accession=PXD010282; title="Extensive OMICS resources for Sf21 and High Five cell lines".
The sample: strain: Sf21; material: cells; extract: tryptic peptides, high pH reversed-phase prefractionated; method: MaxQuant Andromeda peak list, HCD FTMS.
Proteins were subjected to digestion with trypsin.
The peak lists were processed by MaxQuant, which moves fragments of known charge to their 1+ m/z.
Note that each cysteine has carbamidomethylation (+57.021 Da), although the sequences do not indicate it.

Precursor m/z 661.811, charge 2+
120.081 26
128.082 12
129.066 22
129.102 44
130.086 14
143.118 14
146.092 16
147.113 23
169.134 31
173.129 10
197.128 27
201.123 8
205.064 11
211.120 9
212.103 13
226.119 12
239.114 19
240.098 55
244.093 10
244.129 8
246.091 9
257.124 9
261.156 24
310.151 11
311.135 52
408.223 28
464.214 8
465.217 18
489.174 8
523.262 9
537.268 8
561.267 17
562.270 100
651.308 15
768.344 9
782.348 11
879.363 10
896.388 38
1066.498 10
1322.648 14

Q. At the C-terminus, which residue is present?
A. Lysine, symbol K.

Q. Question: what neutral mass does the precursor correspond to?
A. Subtract 1.00728 from the m/z and multiply the result by 2: 1321.607 Da.

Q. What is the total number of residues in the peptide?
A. Peptide length = 11 residues.

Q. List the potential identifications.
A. QQAVNMNEFNK
ID confidence: 99%

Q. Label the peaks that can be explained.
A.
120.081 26 immonium F
128.082 12 ?
129.066 22 ?
129.102 44 y1-H2O
130.086 14 y1-NH3
143.118 14 ?
146.092 16 ?
147.113 23 y1
169.134 31 ?
173.129 10 ?
197.128 27 ?
201.123 8 ?
205.064 11 ?
211.120 9 ?
212.103 13 ?
226.119 12 ?
239.114 19 b2-H2O
240.098 55 b2-NH3
244.093 10 internal NE
244.129 8 y2-NH3
246.091 9 internal NM
257.124 9 b2
261.156 24 y2
310.151 11 b3-H2O
311.135 52 b3-NH3
408.223 28 y3
464.214 8 ?
465.217 18 ?
489.174 8 internal NMNE
523.262 9 b5-H2O
537.268 8 y4
561.267 17 ?
562.270 100 ?
651.308 15 y5
768.344 9 b7-H2O
782.348 11 y6
879.363 10 y7-NH3
896.388 38 y7
1066.498 10 y9
1322.648 14 ?

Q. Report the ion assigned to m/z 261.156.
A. The peak at m/z 261.156 comes from y2, that is, the last 2 residues (NK), charge 1+.

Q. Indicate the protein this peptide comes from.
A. SFRICE_005529 (SFRICE_005529, A0A2H1V8U7, Spodoptera frugiperda), residues 527 to 537.

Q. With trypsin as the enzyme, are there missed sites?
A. None present.

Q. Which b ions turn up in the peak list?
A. b2.